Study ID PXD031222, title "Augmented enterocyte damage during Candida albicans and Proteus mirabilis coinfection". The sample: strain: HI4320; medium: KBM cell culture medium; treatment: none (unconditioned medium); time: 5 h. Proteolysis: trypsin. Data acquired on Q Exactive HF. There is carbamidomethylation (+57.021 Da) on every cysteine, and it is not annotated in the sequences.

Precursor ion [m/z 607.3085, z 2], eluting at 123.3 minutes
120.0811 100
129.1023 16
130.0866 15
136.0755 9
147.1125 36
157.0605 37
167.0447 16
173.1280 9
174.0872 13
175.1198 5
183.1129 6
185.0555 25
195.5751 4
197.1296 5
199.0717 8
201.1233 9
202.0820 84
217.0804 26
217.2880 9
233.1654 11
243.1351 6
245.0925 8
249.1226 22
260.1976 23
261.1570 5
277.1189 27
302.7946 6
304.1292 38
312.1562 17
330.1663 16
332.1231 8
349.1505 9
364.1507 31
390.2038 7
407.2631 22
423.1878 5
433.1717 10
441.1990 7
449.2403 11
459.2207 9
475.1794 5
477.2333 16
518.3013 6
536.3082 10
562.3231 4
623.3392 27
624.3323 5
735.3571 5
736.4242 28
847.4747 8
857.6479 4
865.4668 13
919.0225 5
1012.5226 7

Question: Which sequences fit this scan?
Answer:
* SNFELSEFIK (prob. 0.99)

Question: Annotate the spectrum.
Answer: 147.1125: y1, 260.1976: y2, 407.2631: y3, 536.3082: y4, 623.3392: y5, 736.4242: y6, 865.4668: y7, 202.0820: b2, 349.1505: b3, 129.1023: y1-H2O, 130.0866: y1-NH3, 518.3013: y4-H2O, 185.0555: b2-NH3, 332.1231: b3-NH3, 174.0872: a2, 173.1280: internal-LS-CO, 183.1129: internal-LS-H2O, 199.0717: internal-SE-H2O, 201.1233: internal-LS, 217.0804: internal-SE, 243.1351: internal-EL, 249.1226: internal-FE-CO, 277.1189: internal-FE, 312.1562: internal-ELS-H2O, 330.1663: internal-ELS, 364.1507: internal-SEF, 390.2038: internal-FEL, 477.2333: internal-FELS, 120.0811: imm F